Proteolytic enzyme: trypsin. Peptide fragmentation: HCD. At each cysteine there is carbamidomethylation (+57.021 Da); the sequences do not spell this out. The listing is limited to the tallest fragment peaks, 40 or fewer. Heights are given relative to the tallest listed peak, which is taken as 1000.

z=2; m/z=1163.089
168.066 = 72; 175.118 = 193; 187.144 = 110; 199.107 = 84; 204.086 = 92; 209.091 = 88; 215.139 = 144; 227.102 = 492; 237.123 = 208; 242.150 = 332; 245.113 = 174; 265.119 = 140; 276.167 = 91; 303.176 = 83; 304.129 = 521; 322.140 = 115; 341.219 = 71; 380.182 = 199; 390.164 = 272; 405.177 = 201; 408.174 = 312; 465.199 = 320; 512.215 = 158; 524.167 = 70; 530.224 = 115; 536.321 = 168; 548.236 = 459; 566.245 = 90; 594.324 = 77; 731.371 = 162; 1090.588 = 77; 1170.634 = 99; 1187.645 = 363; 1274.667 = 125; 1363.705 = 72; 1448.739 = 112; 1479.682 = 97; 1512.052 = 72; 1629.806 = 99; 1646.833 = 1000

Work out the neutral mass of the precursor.
The neutral mass is 2324.163 Da, from (m/z − 1.00728) × 2.

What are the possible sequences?
(ac)-TTYGTIPTSSSPPTNLEFITR
Estimated confidence: 99%
Next best: none

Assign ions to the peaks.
[(175.12, "y1"), (276.17, "y2"), (536.32, "y4"), (1090.59, "y9"), (1187.65, "y10"), (594.32, "y10^2"), (1274.67, "y11"), (1448.74, "y13"), (1646.83, "y15"), (245.11, "b2"), (408.17, "b3"), (465.20, "b4"), (566.25, "b5"), (1629.81, "y15-17"), (227.10, "b2-18"), (390.16, "b3-18"), (548.24, "b5-18"), (380.18, "a3"), (187.14, "TI-28 internal"), (199.11, "PT internal"), (215.14, "TI internal"), (237.12, "TY-28 internal"), (265.12, "TY internal"), (304.13, "TYG-18 internal"), (322.14, "TYG internal")]

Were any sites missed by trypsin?
None.

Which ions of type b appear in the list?
b2, b3, b4 and b5.

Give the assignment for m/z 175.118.
Ion: y1. m/z: 175.118. Corresponds to the last residue (R), charge 1+.